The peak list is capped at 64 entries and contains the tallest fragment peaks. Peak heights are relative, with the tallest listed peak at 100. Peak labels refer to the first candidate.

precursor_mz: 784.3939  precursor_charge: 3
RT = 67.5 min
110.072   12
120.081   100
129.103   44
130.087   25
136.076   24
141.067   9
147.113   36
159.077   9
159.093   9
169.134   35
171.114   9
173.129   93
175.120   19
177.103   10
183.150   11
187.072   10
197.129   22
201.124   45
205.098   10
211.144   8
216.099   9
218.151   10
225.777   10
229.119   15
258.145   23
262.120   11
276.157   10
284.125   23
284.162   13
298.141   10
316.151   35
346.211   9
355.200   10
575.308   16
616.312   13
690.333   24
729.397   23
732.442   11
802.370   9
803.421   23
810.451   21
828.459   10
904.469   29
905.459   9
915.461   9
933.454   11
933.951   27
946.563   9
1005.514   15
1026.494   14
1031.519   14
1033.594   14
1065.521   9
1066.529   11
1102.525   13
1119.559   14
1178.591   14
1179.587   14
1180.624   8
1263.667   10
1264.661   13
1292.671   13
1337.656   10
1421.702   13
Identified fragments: y1 at 147.113; y2 at 218.151; y5 at 575.308; y6 at 690.333; y7 at 803.421; y8 at 904.469; y9 at 1005.514; y10 at 1119.559; y12 at 1337.656; b2 at 187.072; b3 at 284.125; b9 at 802.370; b10 at 915.461; y1-H2O at 129.103; y1-NH3 at 130.087; y2-NH3 at 201.124; y10-NH3 at 1102.525; a2 at 159.077; internal-VSA at 258.145; internal-FGG at 262.120; internal-PVS at 284.162; internal-PVSA at 355.200; imm(F) at 120.081
Top hit: ADPVSAFGGIVAFNTTIDEDLAK
Assignment confidence: high
Also possible: none found
Mods: none | Formula: C105H163N25O36 | Backbone bonds with an ion: 13 of 22 | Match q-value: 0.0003 | Residues the ladder does not order: A1-D2, V4-G9, A12-F13, E19-L21

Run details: Organism(s): Triticum aestivum. Digestion enzyme: trypsin. The spectra were recorded with HCD fragmentation.